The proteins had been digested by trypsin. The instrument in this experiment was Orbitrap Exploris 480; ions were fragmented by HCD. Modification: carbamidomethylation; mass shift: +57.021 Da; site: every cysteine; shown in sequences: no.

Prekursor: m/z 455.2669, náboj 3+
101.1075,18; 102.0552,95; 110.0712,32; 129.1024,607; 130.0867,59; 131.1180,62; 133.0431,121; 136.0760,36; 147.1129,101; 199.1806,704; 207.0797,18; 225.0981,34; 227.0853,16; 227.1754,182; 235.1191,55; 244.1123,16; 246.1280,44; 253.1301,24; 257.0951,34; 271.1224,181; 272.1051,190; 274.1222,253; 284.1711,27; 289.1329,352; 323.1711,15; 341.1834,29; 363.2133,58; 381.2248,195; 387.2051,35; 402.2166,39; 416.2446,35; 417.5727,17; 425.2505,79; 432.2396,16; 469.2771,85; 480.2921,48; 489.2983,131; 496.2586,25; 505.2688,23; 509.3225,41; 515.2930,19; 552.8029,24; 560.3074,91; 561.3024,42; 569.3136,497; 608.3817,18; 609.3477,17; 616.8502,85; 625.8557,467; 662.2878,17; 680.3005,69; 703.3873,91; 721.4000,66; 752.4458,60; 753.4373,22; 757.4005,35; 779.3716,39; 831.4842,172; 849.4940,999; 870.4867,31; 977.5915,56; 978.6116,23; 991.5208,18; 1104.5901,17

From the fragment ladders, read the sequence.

A precursor at m/z 455.2669 with charge 3+ means a neutral mass of 1362.779 Da.

The y series goes from the C-terminus, and its starting value is water plus a proton (19.018):
y1 147.1129: +128.0951 = K
y2 284.1711: +137.0582 = H
y3 381.2248: +97.0537 = P
y4 509.3225: +128.0977 = K
y5 608.3817: +99.0592 = V
y7 752.4458: +144.0641 = a gap (could be G + S, in either order)
y8 849.4940: +97.0482 = P
y9 977.5915: +128.0975 = K
Between the last y ion and the whole peptide (MH+): 386.19 = a gap of unknown composition

b ladder from the N-terminus, baseline proton = 1.007:
b2 227.1754: +226.1681 = possibly L/I + L/I
b3 387.2051: +160.0297 = C(+57.02)

Combined: <gap 226.1681>CKP<gap 144.0641>VKPHK. These steps give only the mass of each gap.

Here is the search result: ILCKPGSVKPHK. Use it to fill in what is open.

The gap of 226.1681 is IL, calculated 226.168.
The gap of 144.0641 is GS, calculated 144.053.
The peptide's calculated mass is 1362.781 Da.

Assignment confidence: 0.99
Fragment annotation:
imm K 101.1075
imm H 110.0712
y1-H2O 129.1024
y1-NH3 130.0867
imm C(cam) 133.0431
y1 147.1129
a2 199.1806
b2 227.1754
int PH 235.1191
int LC-CO 246.1280
int LC 274.1222
y2 284.1711
int CK 289.1329
int PGSV 341.1834
y3-H2O 363.2133
y3 381.2248
b3 387.2051
int LCK 402.2166
y8-H2O²⁺ 416.2446
y11³⁺ 417.5727
y8²⁺ 425.2505
int PGSVK 469.2771
y9-H2O²⁺ 480.2921
y9²⁺ 489.2983
y4 509.3225
y10-H2O²⁺ 560.3074
y10²⁺ 569.3136
y5 608.3817
b11²⁺ 609.3477
y11-H2O²⁺ 616.8502
y11²⁺ 625.8557
y7 752.4458
y8-H2O 831.4842
y8 849.4940
y9 977.5915